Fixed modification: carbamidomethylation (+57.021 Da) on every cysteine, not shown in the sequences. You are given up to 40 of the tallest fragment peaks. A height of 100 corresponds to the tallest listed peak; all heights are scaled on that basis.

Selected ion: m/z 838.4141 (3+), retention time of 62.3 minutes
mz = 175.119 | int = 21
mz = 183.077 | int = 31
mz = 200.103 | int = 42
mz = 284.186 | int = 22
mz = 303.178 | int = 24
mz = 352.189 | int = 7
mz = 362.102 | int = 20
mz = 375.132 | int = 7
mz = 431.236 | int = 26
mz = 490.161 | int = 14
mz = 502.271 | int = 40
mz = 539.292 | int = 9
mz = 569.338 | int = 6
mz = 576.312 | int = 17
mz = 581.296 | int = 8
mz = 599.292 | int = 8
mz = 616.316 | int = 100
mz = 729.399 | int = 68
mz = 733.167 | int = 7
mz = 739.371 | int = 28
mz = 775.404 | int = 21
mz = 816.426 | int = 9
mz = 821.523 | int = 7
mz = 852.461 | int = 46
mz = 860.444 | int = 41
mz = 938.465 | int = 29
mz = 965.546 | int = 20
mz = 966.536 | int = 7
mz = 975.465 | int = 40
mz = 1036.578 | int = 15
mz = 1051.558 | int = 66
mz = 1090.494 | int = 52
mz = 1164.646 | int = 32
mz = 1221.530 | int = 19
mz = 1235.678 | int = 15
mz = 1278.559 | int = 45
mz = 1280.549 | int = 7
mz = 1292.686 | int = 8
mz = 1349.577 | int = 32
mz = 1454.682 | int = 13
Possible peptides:
1. AQPLDHLYLIAGMDDMLNAQQR (prob. 0.99)
Modifications: none
Formula: C108H173N31O34S2
Precursor mass error: +0.1 ppm
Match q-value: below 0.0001
Protein's organism: Myxococcus xanthus
Measured neutral mass: 2512.220 Da
Order not fixed by the main ion series: A1-Q2, P3-L7
Fragment ions:
mz = 175.119 | int = 21 | assignment = y1+
mz = 183.077 | int = 31 | assignment = b2-NH3+
mz = 200.103 | int = 42 | assignment = b2+
mz = 284.186 | int = 22 | assignment = unassigned
mz = 303.178 | int = 24 | assignment = y2+
mz = 352.189 | int = 7 | assignment = unassigned
mz = 362.102 | int = 20 | assignment = int. MDD
mz = 375.132 | int = 7 | assignment = int. AGMD
mz = 431.236 | int = 26 | assignment = y3+
mz = 490.161 | int = 14 | assignment = unassigned
mz = 502.271 | int = 40 | assignment = y4+
mz = 539.292 | int = 9 | assignment = unassigned
mz = 569.338 | int = 6 | assignment = unassigned
mz = 576.312 | int = 17 | assignment = int. PLDHL
mz = 581.296 | int = 8 | assignment = unassigned
mz = 599.292 | int = 8 | assignment = y5-NH3+
mz = 616.316 | int = 100 | assignment = y5+
mz = 729.399 | int = 68 | assignment = y6+
mz = 733.167 | int = 7 | assignment = unassigned
mz = 739.371 | int = 28 | assignment = unassigned
mz = 775.404 | int = 21 | assignment = b7+
mz = 816.426 | int = 9 | assignment = unassigned
mz = 821.523 | int = 7 | assignment = unassigned
mz = 852.461 | int = 46 | assignment = unassigned
mz = 860.444 | int = 41 | assignment = y7+
mz = 938.465 | int = 29 | assignment = b8+
mz = 965.546 | int = 20 | assignment = unassigned
mz = 966.536 | int = 7 | assignment = unassigned
mz = 975.465 | int = 40 | assignment = y8+
mz = 1036.578 | int = 15 | assignment = unassigned
mz = 1051.558 | int = 66 | assignment = b9+
mz = 1090.494 | int = 52 | assignment = y9+
mz = 1164.646 | int = 32 | assignment = b10+
mz = 1221.530 | int = 19 | assignment = y10+
mz = 1235.678 | int = 15 | assignment = b11+
mz = 1278.559 | int = 45 | assignment = y11+
mz = 1280.549 | int = 7 | assignment = unassigned
mz = 1292.686 | int = 8 | assignment = b12+
mz = 1349.577 | int = 32 | assignment = y12+
mz = 1454.682 | int = 13 | assignment = unassigned

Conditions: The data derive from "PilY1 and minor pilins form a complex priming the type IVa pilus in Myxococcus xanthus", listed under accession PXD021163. Sampled organism(s): Myxococcus xanthus DK 1622. The study asks how PilY1 and four minor pilins contribute to type IVa pilus extension in Myxococcus xanthus. Label-free proteomics was used on whole-cell extracts of cells grown on CTT agar and on pull-downs of tagged PilY1.3 or PilW3 against tagged GFP controls, to find interaction partners within the pilus machine. Recorded for this sample: strain: DK1622 derivative. Proteolytic enzyme: trypsin. The instrument used was Q Exactive.